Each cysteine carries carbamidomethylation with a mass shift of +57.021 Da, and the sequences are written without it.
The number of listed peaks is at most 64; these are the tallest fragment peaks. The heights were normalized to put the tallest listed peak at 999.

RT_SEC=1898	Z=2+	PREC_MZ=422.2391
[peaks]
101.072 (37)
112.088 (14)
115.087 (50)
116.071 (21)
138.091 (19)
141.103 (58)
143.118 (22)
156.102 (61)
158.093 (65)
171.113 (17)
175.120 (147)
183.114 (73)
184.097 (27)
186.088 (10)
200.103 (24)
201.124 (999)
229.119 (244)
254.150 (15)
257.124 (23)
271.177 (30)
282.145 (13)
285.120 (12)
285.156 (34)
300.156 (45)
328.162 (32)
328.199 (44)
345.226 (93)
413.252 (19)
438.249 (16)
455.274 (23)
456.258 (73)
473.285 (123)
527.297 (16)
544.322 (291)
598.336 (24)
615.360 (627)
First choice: DLAAQGLR (confidence 99%)
PTMs: none
Elemental formula: C35H62N12O12
Calculated mass: 842.4610 Da
Mass error: +3.1 ppm
Bonds covered: 5 of 7
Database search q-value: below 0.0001
From protein: Threonine--tRNA ligase (thrS, A0A0B7GZ01)
Measured neutral mass: 842.464 Da
Assigned peaks: {"175.120": "y1", "345.226": "y3", "473.285": "y4", "544.322": "y5", "615.360": "y6", "229.119": "b2", "300.156": "b3", "158.093": "y1-NH3", "271.177": "y2-NH3", "328.199": "y3-NH3", "455.274": "y4-H2O", "456.258": "y4-NH3", "527.297": "y5-NH3", "598.336": "y6-NH3", "282.145": "b3-H2O", "201.124": "a2", "143.118": "internal-GL-CO", "171.113": "internal-GL", "186.088": "internal-QG", "200.103": "internal-AQ", "257.124": "internal-AQG", "328.162": "internal-AAQG", "101.072": "immonium Q", "112.088": "immonium R-NH3"}

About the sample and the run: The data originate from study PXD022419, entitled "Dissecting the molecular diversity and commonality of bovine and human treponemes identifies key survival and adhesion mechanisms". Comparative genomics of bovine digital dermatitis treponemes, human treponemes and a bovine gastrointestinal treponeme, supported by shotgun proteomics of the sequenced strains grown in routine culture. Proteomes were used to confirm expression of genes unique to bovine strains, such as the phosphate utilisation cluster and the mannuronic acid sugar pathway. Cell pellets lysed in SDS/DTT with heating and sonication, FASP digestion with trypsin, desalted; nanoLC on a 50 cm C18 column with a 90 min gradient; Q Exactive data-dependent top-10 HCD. Recorded for this sample: material: cell pellet. The proteins had been digested by trypsin. Instrument for these spectra: Q Exactive.